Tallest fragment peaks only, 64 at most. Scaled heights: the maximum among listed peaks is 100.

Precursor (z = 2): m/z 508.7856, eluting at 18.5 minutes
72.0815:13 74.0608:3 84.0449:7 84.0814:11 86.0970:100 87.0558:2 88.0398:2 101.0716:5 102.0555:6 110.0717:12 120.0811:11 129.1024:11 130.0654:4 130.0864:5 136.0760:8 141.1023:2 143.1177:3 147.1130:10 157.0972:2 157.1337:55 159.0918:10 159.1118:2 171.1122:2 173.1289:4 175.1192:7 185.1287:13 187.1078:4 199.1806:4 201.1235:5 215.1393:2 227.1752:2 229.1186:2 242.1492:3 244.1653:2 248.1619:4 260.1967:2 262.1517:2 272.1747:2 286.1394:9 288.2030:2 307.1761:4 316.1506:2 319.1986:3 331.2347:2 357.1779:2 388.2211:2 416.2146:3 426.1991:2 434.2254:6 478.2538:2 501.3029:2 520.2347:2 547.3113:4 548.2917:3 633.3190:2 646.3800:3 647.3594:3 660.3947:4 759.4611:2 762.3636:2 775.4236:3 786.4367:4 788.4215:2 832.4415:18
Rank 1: ALGDLIS(fo)ATK [very likely, 90%]
PTMs: formylation on S7; Calculated monoisotopic mass: 1015.5550 Da; Matched intensity: 66%; Backbone bonds with an ion: 8 of 9; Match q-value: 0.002; Source protein: Talin-1 (TLN1, Q9Y490); Organism: Homo sapiens; Measured neutral mass: 1015.557 Da; Order not fixed by the main ion series: A1-L2
Ions assigned:
y1	147.1130
y2	248.1619
y3	319.1986
y4	434.2254
y5	547.3113
y6	660.3947
y7	775.4236
y8	832.4415
b2	185.1287
b3	242.1492
b4	357.1779
y1-H2O	129.1024
y1-NH3	130.0864
y4-H2O	416.2146
a2	157.1337
int(LG-CO)	143.1177
int(LG)	171.1122
int(LI-CO)	199.1806
int(DL-CO)	201.1235
int(LI)	227.1752
int(DL)	229.1186
int(LGD)	286.1394
T immonium	74.0608
K-NH3 immonium	84.0814
L/I immonium	86.0970
D immonium	88.0398

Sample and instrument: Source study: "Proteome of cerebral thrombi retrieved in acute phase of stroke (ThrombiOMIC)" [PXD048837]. The sample was taken from Homo sapiens. Sample conditions: material: cerebral thrombus; clinical group: acute ischemic stroke with large vessel occlusion; treatment: mechanical thrombectomy; extract: gel portion 130-40 kDa, in-gel tryptic digest. The peptides result from digestion with trypsin. Spectra from Q Exactive, fragmentation method HCD.